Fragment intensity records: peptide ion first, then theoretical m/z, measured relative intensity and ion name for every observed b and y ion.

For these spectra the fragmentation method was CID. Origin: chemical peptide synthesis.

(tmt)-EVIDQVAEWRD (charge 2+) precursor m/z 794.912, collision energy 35
359.213 20 b1
388.190 2 y6 2+
452.220 4 y7 2+
458.281 16 b2
476.225 44 y3
566.275 4 y9 2+
571.365 14 b3
605.268 6 y4
615.809 8 y10 2+
676.305 10 y5
686.392 100 b4
728.393 98 b10 2+
775.373 10 y6
814.451 18 b5
903.432 64 y7
913.519 20 b6
984.556 20 b7
1018.459 12 y8
1113.599 60 b8
1131.543 14 y9
1230.611 16 y10
1299.678 2 b9

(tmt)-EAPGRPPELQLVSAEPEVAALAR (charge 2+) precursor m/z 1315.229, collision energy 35
430.250 10 b2
501.314 2 y5
584.324 2 b4
600.383 21 y6
709.404 4 b11 2+
740.425 21 b5
758.938 6 b12 2+
826.478 96 y8
837.478 2 b6
902.494 13 b15 2+
945.520 10 y18 2+
951.020 2 b16 2+
955.521 6 y9
1015.541 21 b17 2+
1023.571 10 y19 2+
1026.558 6 y10
1052.081 19 y20 2+
1063.573 27 b8
1065.076 23 b18 2+
1100.608 56 y21 2+
1113.590 13 y11
1136.126 100 y22 2+
1176.657 4 b9
1192.655 17 b21 2+
1212.658 6 y12
1228.173 12 b22 2+
1325.742 8 y13
1417.800 6 b11
1453.801 4 y14
1516.869 10 b12
1566.885 33 y15
1603.901 4 b13
1674.938 13 b14
1695.928 4 y16
1792.980 4 y17
1803.980 96 b15
1890.033 63 y18

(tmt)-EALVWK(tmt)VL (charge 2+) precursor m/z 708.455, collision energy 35
231.170 2 y2
359.213 15 b1
430.250 17 b2
529.352 3 y7 2+
543.334 27 b3
588.428 14 y3
593.373 84 b6 2+
642.402 100 b4
774.508 31 y4
828.482 11 b5
873.576 18 y5
986.660 12 y6
1057.697 13 y7

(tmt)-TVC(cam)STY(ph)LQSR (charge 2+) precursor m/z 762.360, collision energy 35
262.151 16 y2
331.218 69 b1
373.665 5 y5 2+
390.210 21 y3
424.189 1 y6 2+
430.286 100 b2
467.705 3 y7 2+
503.294 37 y4
547.720 6 y8 2+
590.317 56 b3
597.255 6 y9 2+
677.349 52 b4
746.323 74 y5
778.397 21 b5
847.371 28 y6
934.403 61 y7
1021.426 33 b6
1094.434 52 y8
1134.510 35 b7
1193.502 52 y9
1262.569 46 b8
1349.601 32 b9

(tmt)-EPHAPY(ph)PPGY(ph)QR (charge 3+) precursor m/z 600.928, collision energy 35
175.119 2 y1
273.607 1 y3 2+
297.166 9 b3 2+
303.178 1 y2
332.684 7 b4 2+
350.644 6 y5 2+
359.213 23 b1
381.211 3 b5 2+
399.171 22 y6 2+
456.266 3 b2
502.726 38 b6 2+
520.686 6 y7 2+
546.207 3 y3
551.252 7 b7 2+
569.212 100 y8 2+
593.324 21 b3
603.229 1 y4
628.289 2 b9 2+
664.362 66 b4
673.260 3 y10 2+
700.281 13 y5
721.786 20 y11 2+
749.804 4 b10 2+
797.334 59 y6
813.833 3 b11 2+
1004.444 6 b6
1040.364 3 y7
1137.417 7 y8
1208.454 1 y9

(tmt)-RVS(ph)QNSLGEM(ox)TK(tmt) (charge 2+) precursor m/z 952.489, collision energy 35
376.276 5 y1
386.271 4 b1
477.323 3 y2
485.340 4 b2
624.359 5 y3
652.338 2 b3
764.855 10 b11 2+
780.397 3 b4
810.423 8 y5
894.440 100 b5
923.507 7 y6
1010.539 4 y7
1094.556 2 b7
1124.582 4 y8
1151.577 1 b8
1252.641 5 y9
1280.620 2 b9
1419.639 3 y10
1518.707 1 y11

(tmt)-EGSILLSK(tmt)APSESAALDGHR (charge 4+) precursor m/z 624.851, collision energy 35
299.159 2 y5 2+
334.677 3 y6 2+
359.213 1 b1
369.199 13 y3
370.196 4 y7 2+
404.199 1 y12 3+
413.712 3 y8 2+
416.234 3 b2
478.233 2 y9 2+
484.226 21 y4
503.266 6 b3
521.749 2 y10 2+
523.284 18 y13 3+
552.295 3 y14 3+
570.276 14 y11 2+
589.990 12 y15 3+
597.310 28 y5
605.794 14 y12 2+
616.350 32 b4
627.685 1 y16 3+
643.908 44 b8 2+
665.379 7 y17 3+
668.347 28 y6
679.426 100 b9 2+
694.390 2 y18 3+
713.397 2 y19 3+
727.953 2 b10 2+
729.434 33 b5
739.385 9 y7
771.469 8 b11 2+
774.762 12 b19 3+
784.423 11 y13 2+
826.417 10 y8
827.939 36 y14 2+
835.990 9 b12 2+
842.518 5 b6
879.506 7 b13 2+
884.481 15 y15 2+
915.025 10 b14 2+
929.551 1 b7
941.023 1 y16 2+
950.543 17 b15 2+
955.459 3 y9
1042.491 2 y10
1064.599 3 b17 2+
1093.109 2 b18 2+
1139.544 12 y11
1210.581 2 y12

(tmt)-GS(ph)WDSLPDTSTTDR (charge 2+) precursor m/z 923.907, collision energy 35
454.190 3 b2
492.241 3 y4
546.762 2 y10 2+
579.273 3 y5
604.276 2 y11 2+
640.269 1 b3
680.321 28 y6
755.296 22 b4
780.814 3 y13 2+
795.348 6 y7
842.328 10 b5
892.401 100 y8
955.412 3 b6
1005.485 8 y9
1052.465 3 b7
1092.517 25 y10
1167.492 14 b8
1207.544 5 y11
1393.623 9 y12
1672.694 4 b13

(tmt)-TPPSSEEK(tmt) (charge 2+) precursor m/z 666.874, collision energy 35
331.218 46 b1
376.276 14 y1
428.271 3 b2
453.243 13 y6 2+
501.769 100 y7 2+
505.318 9 y2
612.355 13 b4
634.361 24 y3
721.393 3 y4
808.425 7 y5
828.430 6 b6
905.478 11 y6
957.473 6 b7
1002.531 97 y7

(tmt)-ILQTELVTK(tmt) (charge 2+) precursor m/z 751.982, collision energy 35
343.254 51 b1
376.276 28 y1
456.338 36 b2
477.323 71 y2
576.392 41 y3
584.397 52 b3
685.445 24 b4
689.476 51 y4
814.487 54 b5
818.518 33 y5
919.566 71 y6
927.571 55 b6
1026.640 71 b7
1047.625 50 y7
1127.687 25 b8
1160.709 100 y8

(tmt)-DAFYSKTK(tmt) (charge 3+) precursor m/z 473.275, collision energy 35
188.642 3 y1 2+
239.165 3 y2 2+
303.213 13 y3 2+
345.197 16 b1
346.729 15 y4 2+
376.276 100 y1
416.234 14 b2
428.260 10 y5 2+
477.323 81 y2
501.795 2 y6 2+
521.774 22 b7 2+
537.313 14 y7 2+
563.303 61 b3
605.418 22 y3
692.450 15 y4
726.366 66 b4
813.398 69 b5
941.493 5 b6